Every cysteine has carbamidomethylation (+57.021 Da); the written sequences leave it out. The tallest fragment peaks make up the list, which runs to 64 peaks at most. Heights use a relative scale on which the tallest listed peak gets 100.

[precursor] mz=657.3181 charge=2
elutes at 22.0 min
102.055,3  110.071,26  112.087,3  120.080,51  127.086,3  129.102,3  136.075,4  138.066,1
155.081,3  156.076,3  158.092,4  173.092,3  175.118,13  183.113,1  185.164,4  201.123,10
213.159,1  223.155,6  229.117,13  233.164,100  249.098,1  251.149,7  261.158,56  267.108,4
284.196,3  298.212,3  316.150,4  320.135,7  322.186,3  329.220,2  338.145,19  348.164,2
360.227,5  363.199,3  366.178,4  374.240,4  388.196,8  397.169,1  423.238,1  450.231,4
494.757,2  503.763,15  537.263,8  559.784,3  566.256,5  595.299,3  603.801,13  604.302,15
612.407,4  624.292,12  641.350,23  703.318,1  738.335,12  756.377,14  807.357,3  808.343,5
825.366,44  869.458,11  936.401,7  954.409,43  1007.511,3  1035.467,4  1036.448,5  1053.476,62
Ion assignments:
y1 +R: 175.118
y3 +ST: 363.199
y4 +S: 450.231
y5 +S: 537.263
y6 +S: 624.292
y7 +N: 738.335
y8 +S: 825.366
y9 +E: 954.409
y10 +V: 1053.476
b2 +FI: 261.158
b3 +V: 360.227
y1-NH3: 158.092
y8-H2O: 807.357
y8-NH3: 808.343
y9-H2O: 936.401
y10-H2O: 1035.467
y10-NH3: 1036.448
a2: 233.164
int(IV-CO): 185.164
int(VE-CO): 201.123
int(IV): 213.159
int(VE): 229.117
int(VES): 316.150
immonium E: 102.055
immonium R-NH3: 112.087
immonium F: 120.080
Proposed sequence: FIVESNSSSSTR, probability 0.99
Modifications: none
Species: Homo sapiens
Observed mass: 1312.622 Da

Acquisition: Sampled organism(s): Homo sapiens. Recorded for this sample: run type: fraction series; strain: MHCC97H; material: cells; health: hepatocellular carcinoma; method: Q Exactive, data-dependent LC-MS/MS. For these spectra the fragmentation method was HCD.